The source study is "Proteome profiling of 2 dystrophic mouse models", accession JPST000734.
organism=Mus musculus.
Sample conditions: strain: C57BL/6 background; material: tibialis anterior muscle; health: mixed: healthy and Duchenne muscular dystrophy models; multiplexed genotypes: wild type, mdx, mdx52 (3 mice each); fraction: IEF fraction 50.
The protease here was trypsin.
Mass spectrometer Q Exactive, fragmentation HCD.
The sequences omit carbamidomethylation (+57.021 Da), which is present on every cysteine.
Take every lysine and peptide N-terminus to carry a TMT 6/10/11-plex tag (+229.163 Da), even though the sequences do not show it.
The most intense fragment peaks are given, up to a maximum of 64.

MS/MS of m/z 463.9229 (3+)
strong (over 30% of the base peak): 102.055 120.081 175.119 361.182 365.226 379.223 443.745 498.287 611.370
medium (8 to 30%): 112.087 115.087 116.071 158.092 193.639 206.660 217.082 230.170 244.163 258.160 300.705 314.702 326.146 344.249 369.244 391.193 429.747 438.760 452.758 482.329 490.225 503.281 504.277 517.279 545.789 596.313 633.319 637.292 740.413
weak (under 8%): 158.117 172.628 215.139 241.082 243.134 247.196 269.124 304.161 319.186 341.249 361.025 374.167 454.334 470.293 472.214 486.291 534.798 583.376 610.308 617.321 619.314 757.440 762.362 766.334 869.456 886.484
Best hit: RELEELSER, 50% / RELEEISER, 50%
Matched peaks (first sequence): {"E immonium": 102.055, "R-NH3 immonium": 112.087, "y1-NH3": 158.092, "y1": 175.119, "b1^2": 193.639, "EL-CO internal": 215.139, "SE internal": 217.082, "whole tag": 230.170, "EL internal": 243.134, "b2^2": 258.160, "y2": 304.161, "b3^2": 314.702, "y3-NH3": 374.167, "b4^2": 379.223, "y3": 391.193, "b5^2": 443.745, "b2-NH3": 498.287, "y4": 504.277, "b7-H2O^2": 534.798, "b3-NH3": 611.370, "y5": 633.319, "b4-NH3": 740.413, "b4": 757.440, "y6": 762.362, "b5-NH3": 869.456, "b5": 886.484}